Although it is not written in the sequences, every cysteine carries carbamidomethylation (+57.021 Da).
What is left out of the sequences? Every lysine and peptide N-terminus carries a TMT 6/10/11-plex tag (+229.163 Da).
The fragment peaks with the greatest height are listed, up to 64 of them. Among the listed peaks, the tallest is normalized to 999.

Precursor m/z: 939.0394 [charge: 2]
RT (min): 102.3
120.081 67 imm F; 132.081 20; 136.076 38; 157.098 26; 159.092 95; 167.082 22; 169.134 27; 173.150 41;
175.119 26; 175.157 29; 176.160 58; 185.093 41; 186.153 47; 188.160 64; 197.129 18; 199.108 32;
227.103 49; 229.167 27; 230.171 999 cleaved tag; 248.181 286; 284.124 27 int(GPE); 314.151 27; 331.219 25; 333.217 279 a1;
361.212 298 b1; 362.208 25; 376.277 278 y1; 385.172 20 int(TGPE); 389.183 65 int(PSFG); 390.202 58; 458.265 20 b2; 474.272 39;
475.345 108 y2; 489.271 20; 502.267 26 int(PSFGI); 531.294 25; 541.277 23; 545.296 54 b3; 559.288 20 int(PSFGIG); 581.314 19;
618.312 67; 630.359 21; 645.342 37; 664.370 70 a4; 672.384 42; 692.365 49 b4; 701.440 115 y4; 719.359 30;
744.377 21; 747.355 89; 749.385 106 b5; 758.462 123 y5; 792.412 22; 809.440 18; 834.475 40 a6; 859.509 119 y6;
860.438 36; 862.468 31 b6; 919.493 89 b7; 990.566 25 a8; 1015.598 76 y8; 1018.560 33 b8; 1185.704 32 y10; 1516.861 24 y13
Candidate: MPSFGIGVTGPEVK (prob. 99%)
PTMs: only the fixed ones | Theoretical neutral mass: 1876.0534 Da | Precursor error: +5.8 ppm | Explained intensity: 67% | Backbone bonds with an ion: 12 of 13 | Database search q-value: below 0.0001 | Neutral mass: 1876.064 Da | Order not shown by the fragments: P11-E12

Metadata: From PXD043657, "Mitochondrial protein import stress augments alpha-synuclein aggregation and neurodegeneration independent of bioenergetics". Material from Mus musculus was analysed. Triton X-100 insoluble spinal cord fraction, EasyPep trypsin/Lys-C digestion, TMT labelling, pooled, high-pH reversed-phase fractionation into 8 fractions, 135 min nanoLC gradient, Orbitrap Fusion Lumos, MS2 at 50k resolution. Recorded for this sample: material: spinal cord, Triton X-100 insoluble fraction; extract: 0.5% Triton X-100 insoluble fraction. Proteins were digested with trypsin. The data come from Orbitrap Fusion Lumos.